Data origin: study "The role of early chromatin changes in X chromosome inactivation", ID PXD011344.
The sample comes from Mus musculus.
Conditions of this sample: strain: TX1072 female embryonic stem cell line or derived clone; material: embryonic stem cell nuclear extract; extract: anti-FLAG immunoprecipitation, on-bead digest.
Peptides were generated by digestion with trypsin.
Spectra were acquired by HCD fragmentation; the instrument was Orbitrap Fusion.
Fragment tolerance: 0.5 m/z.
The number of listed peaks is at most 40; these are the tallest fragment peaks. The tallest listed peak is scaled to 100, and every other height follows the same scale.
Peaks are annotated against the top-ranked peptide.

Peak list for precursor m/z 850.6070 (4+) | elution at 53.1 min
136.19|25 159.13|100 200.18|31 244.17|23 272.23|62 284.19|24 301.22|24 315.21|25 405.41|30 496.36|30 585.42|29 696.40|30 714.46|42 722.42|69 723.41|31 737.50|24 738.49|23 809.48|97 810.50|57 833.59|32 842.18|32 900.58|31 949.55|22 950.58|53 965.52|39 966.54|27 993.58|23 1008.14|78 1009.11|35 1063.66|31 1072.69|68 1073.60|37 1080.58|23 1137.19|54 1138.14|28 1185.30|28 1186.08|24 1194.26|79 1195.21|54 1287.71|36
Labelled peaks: y2 (272.23); y4 (496.36); y6 (722.42); y7 (809.48); y7(2+) (405.41); y9 (965.52); y10 (1080.58); y15(2+) (842.18); y17(2+) (950.58); y18(2+) (1008.14); y19(2+) (1072.69); y20(2+) (1137.19); y21(2+) (1194.26); b2 (200.18); b3 (315.21); b5(2+) (244.17); b8 (714.46); y21-H2O(2+) (1185.30); b8-H2O (696.40); imm(W) (159.13); y6 isotope (723.41); y7 isotope (810.50); y9 isotope (966.54)
Possible peptides: {"AQDATAGVLWNEEDTDEDEDDDGVSPESHPR": "near certain, 99%"}
Modifications: none; Calculated monoisotopic mass: 3398.3931 Da; Bonds covered: 16 of 30; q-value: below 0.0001; Species: Mus musculus; Precursor neutral mass: 3398.399 Da